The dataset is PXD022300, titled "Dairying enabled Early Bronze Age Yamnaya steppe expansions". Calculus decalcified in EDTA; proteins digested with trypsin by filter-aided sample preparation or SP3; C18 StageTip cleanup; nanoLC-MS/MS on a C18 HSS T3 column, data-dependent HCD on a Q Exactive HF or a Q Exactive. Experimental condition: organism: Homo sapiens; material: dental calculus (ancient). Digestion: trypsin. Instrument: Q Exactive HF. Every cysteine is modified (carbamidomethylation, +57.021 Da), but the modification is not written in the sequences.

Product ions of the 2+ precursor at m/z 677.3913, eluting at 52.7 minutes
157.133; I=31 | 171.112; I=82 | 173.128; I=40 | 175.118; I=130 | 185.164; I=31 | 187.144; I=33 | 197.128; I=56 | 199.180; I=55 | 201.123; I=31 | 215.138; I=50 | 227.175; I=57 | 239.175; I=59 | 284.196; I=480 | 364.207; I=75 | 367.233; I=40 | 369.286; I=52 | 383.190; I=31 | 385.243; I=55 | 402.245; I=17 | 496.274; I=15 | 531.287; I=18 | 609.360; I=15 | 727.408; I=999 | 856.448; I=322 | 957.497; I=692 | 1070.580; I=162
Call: LGLLTEPVEQVR, very strong
Modified residues: none
Molecular formula: C60H104N16O19
Calculated mass: 1352.7664 Da
Share of listed intensity explained: 91%
Bond coverage: 8 of 11
Neutral mass: 1352.768 Da
Ions assigned: b2 at 171.112, y1 at 175.118, internal LT-CO at 187.144, internal PV at 197.128, internal LL-CO at 199.180, internal LT at 215.138, internal LL at 227.175, b3 at 284.196, y6^2+ at 364.207, internal GLLT at 385.243, y3 at 402.245, y4 at 531.287, b6-H2O at 609.360, y6 at 727.408, y7 at 856.448, y8 at 957.497, y9 at 1070.580